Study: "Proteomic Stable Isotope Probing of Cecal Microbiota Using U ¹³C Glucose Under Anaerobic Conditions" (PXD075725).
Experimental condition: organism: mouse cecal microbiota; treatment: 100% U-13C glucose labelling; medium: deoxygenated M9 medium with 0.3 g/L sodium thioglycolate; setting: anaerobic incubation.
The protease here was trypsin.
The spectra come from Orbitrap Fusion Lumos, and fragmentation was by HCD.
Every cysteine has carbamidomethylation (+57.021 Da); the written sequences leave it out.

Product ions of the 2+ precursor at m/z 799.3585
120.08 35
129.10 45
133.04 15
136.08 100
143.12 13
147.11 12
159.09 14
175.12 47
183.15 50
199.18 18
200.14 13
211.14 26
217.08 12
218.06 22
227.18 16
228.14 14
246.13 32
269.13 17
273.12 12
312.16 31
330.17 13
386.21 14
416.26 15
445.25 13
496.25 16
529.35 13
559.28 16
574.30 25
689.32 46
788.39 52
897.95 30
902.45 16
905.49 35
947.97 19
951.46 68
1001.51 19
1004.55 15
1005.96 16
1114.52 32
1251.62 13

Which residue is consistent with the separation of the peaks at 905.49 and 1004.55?
Gap of 99.06 observed, consistent with residue mass 99.07 for valine (V).

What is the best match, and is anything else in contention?
GCESCVNFDILQR 99%

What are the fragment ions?
ion	m/z
y1+ +R	175.12
y3+ +LQ	416.26
y4+ +I	529.35
y7+ +NFD	905.49
y8+ +V	1004.55
y10+ +SC	1251.62
b2+ +GC	218.06
imm(F)	120.08
imm(C(cam))	133.04

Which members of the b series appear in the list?
b2.

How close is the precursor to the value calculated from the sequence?
The calculated m/z equals 799.3585; accordingly, the error equals 0.0 ppm.